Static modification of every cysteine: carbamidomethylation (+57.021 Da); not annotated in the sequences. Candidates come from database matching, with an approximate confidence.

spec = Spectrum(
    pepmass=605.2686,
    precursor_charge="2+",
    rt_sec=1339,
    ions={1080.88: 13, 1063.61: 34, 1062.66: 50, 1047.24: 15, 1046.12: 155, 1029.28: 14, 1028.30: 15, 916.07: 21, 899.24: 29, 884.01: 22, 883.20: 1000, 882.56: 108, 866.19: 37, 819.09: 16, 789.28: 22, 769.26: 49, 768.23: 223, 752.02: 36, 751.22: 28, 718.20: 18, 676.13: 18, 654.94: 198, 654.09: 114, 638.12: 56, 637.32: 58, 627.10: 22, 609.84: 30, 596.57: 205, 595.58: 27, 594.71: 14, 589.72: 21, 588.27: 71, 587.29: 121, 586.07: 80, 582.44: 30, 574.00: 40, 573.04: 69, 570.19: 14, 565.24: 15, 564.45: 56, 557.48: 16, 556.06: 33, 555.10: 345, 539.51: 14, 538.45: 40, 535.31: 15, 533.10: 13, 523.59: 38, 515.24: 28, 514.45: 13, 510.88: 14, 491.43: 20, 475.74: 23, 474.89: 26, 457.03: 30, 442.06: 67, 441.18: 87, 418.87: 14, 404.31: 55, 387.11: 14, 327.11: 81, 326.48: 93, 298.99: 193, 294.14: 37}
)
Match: YYDNVNFM[Oxidation]K
Estimated probability: 99%
PTMs: oxidation on M8 | Molecular formula: C55H76N12O17S | Share of listed intensity explained: 59% | Backbone bonds with an ion: 7 of 8 | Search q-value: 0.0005 | Source protein: Glycogen synthase (glgA, A0A2T5IN53) | Residues: 194-202 | Protein's organism: Trichococcus patagoniensis | Order not fixed by the main ion series: M8-K9
Peak labels: y2 294.14; a2 298.99; b2 327.11; y3 441.18; y8^2 523.59; y4 555.10; a5 627.10; y5 654.09; b5 654.94; b6-NH3 752.02; y6 768.23; y7-NH3 866.19; y7 883.20; y7 M+1 884.01; b7-NH3 899.24; b7 916.07; y8 or b8-NH3 1046.12

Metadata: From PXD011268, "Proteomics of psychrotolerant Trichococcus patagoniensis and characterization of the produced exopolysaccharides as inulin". Sampled organism(s): Trichococcus patagoniensis. Sample details: strain: DSM 18806T; material: cells; treatment: growth at 0 °C; extract: French press lysate, in-gel tryptic digest; fraction: gel slice c. The proteins had been digested by trypsin. Instrument = LTQ Orbitrap; fragmentation = CID. Low-resolution MS/MS; allow 0.5 m/z on fragment masses.